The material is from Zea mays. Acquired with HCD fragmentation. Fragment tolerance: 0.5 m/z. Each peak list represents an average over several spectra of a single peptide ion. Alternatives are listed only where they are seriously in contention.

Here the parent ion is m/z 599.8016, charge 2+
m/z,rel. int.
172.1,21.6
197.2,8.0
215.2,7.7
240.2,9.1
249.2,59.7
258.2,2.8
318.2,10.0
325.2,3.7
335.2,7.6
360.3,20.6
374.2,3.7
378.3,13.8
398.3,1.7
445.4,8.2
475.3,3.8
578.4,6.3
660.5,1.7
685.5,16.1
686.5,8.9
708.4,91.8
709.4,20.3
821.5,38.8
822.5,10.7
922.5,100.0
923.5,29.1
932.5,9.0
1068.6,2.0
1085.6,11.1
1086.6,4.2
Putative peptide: LYTIMEIC(cam)R
P(correct): 99%
PTMs: carbamidomethylation on C8
Elemental formula: C52H87N13O15S2
Order not fixed by the main ion series: M5-I7, C8-R9
Marked peaks: 922.5 (y7), 708.4 (y5), 249.2 (a2), 821.5 (y6), 923.5 (y7 iso1), 360.3 (b3-H2O), 709.4 (y5 iso1), 378.3 (b3), 1085.6 (y8), 822.5 (y6 iso1), 318.2 (y2-NH3), 335.2 (y2), 1086.6 (y8 iso1), 1068.6 (y8-NH3)